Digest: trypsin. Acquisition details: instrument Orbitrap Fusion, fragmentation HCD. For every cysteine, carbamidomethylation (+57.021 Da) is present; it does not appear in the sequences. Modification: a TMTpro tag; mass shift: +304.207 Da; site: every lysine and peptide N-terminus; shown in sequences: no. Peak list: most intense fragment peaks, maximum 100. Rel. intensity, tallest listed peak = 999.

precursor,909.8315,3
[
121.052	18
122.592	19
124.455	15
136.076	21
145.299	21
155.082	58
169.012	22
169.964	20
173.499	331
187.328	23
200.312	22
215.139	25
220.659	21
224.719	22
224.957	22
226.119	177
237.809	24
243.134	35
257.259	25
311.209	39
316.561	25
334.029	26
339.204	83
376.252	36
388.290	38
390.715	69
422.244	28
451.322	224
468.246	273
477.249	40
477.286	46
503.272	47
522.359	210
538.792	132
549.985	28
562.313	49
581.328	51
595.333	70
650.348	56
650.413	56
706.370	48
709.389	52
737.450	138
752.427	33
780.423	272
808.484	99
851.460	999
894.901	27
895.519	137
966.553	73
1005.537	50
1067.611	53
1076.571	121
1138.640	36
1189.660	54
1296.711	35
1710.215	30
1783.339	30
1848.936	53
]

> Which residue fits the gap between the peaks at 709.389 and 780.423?
Observed 71.034, residue mass 71.037, matched to alanine (A).

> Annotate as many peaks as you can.
451.322 y1 | 522.359 y2 | 650.413 y3 | 737.450 y4 | 808.484 y5 | 895.519 y6 | 966.553 y7 | 1067.611 y8 | 1138.640 y9 | 1296.711 y11 | 376.252 b1 | 562.313 b3 | 709.389 b4 | 780.423 b5 | 851.460 b6 | 1005.537 b8 | 1076.571 b9 | 1189.660 b10 | 752.427 a5 | 155.082 PG internal | 215.139 LE-CO internal | 226.119 APG internal | 243.134 LE internal | 339.204 PGAL internal | 468.246 PGALE internal | 581.328 PGALEL internal

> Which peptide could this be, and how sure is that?
AGEFAAPGALELSAATASASQAK
Est. probability: 99%